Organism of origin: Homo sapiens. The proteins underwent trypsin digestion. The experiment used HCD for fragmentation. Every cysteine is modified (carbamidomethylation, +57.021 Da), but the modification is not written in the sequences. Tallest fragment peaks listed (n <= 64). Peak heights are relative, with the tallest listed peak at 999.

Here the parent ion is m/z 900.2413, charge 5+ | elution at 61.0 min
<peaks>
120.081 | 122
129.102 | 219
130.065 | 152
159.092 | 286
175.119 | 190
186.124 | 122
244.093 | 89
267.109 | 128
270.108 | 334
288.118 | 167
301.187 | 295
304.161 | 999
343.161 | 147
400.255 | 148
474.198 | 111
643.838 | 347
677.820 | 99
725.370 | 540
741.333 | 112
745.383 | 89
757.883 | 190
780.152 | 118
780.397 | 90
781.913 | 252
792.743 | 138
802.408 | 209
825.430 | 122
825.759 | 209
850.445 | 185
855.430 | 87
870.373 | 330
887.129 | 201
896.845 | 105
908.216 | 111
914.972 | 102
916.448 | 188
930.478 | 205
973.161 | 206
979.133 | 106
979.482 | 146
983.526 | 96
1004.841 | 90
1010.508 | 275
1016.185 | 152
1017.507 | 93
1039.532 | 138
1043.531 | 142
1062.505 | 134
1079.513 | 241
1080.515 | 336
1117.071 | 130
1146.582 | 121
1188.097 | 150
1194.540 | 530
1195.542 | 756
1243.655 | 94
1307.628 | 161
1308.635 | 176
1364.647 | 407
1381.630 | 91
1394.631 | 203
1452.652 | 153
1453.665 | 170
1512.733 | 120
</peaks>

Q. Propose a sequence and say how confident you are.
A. {"FGNDGLHEPLDWAQEEGKVAAFKEEHIYPTIIGTERDER": "99%"}

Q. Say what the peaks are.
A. y(1) at 175.119 | y(2) at 304.161 | y(11) 2+ at 643.838 | y(12) 2+ at 725.370 | y(13) 2+ at 781.913 | y(14) 2+ at 850.445 | y(15) 2+ at 914.972 | y(16) 2+ at 979.482 | y(17) 2+ at 1043.531 | y(18) 2+ at 1117.071 | y(20) 2+ at 1188.097 | y(21) 3+ at 825.430 | y(23) 3+ at 887.129 | y(25) 3+ at 973.161 | y(27) 3+ at 1039.532 | b(7) at 741.333 | b(8) at 870.373 | b(10) at 1080.515 | b(11) at 1195.542 | b(12) at 1381.630 | b(13) at 1452.652 | b(26) 3+ at 979.133 | b(10)-H2O at 1062.505 | parent-NH3 5+ at 896.845 | GK internal at 186.124 | HE internal at 267.109 | GTE-H2O internal at 270.108 | GTE internal at 288.118 | F immonium at 120.081 | W immonium at 159.092 | y(21) 3+ isotope at 825.759 | b(13) isotope at 1453.665

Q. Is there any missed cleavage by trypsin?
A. 3 in total, after K18, K23 and R36.

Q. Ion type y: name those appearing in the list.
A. y1, y2, y11, y12, y13, y14, y15, y16, y17, y18, y20, y21, y23, y25 and y27.

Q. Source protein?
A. Pseudouridylate synthase 1 homolog (PUS1, Q9Y606), residues 347 to 385.

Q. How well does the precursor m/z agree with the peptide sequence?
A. Compared with the calculated m/z (900.2407), the error amounts to +0.6 ppm.